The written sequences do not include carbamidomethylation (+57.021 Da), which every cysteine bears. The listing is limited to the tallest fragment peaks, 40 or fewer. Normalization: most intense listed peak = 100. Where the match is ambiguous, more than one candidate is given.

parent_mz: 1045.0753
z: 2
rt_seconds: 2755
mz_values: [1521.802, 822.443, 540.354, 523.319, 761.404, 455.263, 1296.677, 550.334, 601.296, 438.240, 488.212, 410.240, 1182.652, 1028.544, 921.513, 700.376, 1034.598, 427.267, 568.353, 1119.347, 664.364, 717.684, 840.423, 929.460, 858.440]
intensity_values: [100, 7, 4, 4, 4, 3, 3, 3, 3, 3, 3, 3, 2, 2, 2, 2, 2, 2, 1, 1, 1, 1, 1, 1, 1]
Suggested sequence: LIGQGVPQDFLVSAAVAEFK
Chance of being right: 0.90
Mods: none | Chemical formula: C97H153N23O28 | Error: +5.0 ppm | Bond coverage: 6 of 19 | Neutral mass: 2088.136 Da
Ion assignments: a6 = 540.354; b6-H2O = 550.334; b6 = 568.353; y6 = 664.364; int. PQDFLV = 700.376; y14²⁺ = 761.404; y8 = 822.443; y9 = 921.513; y10 = 1034.598; y12 = 1296.677; y14 = 1521.802

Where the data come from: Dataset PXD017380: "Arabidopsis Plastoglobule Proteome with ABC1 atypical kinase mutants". The sample was obtained from Arabidopsis thaliana. Experimental condition: strain: Col-0; time: 2.5 weeks growth; medium: soil, 16 hour photoperiod. Peptides were generated by digestion with trypsin. The instrument used was Q Exactive.